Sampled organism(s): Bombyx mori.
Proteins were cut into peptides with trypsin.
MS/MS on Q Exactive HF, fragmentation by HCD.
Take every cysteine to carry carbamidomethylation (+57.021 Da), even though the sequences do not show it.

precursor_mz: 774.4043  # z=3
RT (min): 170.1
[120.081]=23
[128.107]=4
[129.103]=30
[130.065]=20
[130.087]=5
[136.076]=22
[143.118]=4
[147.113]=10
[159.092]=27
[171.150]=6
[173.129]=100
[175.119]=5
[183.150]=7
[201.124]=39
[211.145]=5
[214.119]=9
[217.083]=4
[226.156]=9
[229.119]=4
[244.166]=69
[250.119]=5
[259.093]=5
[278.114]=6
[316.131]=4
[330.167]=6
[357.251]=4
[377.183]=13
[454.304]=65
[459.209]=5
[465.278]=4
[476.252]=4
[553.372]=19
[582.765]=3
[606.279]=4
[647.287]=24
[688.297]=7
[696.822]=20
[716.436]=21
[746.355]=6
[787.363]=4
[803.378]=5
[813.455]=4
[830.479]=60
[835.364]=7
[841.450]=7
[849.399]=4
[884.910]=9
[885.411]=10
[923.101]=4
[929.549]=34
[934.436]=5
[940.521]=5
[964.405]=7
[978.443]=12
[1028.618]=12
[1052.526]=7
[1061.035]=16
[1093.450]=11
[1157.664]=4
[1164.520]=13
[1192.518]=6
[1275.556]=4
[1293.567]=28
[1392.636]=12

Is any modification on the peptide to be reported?
Negative.

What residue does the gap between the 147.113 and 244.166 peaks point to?
A gap of 97.053 fits proline (P), residue mass 97.053.

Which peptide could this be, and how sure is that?
TVEEFKDEWEVVNYVPLPK - 99%

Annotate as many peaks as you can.
120.081 = imm(F), 129.103 = y1-H2O, 130.087 = y1-NH3, 136.076 = imm(Y), 147.113 = y1, 159.092 = imm(W), 173.129 = a2, 183.150 = int(PL-CO), 201.124 = b2, 211.145 = int(PL), 214.119 = int(VN), 226.156 = y2-H2O, 229.119 = int(VE), 244.166 = y2, 250.119 = int(NY-CO), 259.093 = int(EE), 278.114 = int(NY), 316.131 = int(EW), 330.167 = b3, 357.251 = y3, 377.183 = int(VNY), 454.304 = y4, 459.209 = b4, 465.278 = y8^2, 476.252 = int(VVNY), 553.372 = y5, 582.765 = b9^2, 606.279 = b5, 647.287 = b10^2, 696.822 = b11^2, 716.436 = y6, 746.355 = b12^2, 803.378 = b13^2, 813.455 = y7-NH3, 830.479 = y7, 849.399 = b7, 884.910 = b14^2, 885.411 = b14^2+i, 929.549 = y8, 934.436 = b15^2, 978.443 = b8, 1028.618 = y9, 1052.526 = y17-NH3^2, 1061.035 = y17^2, 1157.664 = y10, 1164.520 = b9, 1275.556 = b10-H2O, 1293.567 = b10, 1392.636 = b11